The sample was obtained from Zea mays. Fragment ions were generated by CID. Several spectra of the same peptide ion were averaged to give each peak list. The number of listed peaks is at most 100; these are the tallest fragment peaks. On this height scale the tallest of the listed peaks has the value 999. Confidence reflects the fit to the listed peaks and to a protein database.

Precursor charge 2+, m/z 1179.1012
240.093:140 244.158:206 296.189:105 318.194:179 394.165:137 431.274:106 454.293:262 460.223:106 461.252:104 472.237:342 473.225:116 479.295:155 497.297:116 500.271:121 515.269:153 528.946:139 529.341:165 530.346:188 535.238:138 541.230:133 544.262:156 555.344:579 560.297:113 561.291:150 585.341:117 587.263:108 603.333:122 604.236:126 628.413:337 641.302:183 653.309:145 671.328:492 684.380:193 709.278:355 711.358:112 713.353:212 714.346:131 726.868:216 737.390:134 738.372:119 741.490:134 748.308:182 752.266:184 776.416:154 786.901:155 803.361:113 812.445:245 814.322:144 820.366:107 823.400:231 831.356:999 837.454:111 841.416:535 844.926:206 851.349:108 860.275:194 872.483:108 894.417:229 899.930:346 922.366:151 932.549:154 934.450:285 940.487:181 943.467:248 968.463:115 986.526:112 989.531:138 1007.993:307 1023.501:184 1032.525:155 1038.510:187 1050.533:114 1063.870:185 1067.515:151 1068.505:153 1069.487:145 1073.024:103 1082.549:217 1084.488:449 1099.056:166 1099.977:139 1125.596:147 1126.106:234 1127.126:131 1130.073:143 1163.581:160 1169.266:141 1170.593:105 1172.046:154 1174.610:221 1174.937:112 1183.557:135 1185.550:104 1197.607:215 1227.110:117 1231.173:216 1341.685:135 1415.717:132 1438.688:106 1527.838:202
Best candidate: TQLEAQC[+57.0215]PGVVSC[+57.0215]ADIVVLAAR (90%)
Modified residues: carbamidomethylation on C7 and carbamidomethylation on C13 | Chemical formula: C99H169N29O33S2 | Calculated monoisotopic mass: 2356.1879 Da | Stretches of unproven order: T1-L3, A5-Q6, P8-V10, S12-D15, V18-R22
Assignments: 831.356 is b_7, 671.328 is b_6, 1084.488 is b_10, 472.237 is b_4, 628.413 is y_6, 1007.993 is y_19^2, 934.450 is y_18-H2O^2, 943.467 is y_18^2, 1174.610 is y_11, 529.341 is y_5, 653.309 is b_6-H2O, 814.322 is b_7-NH3, 1183.557 is b_11, 741.490 is y_7, 803.361 is a_7, 1170.593 is prec-NH3^2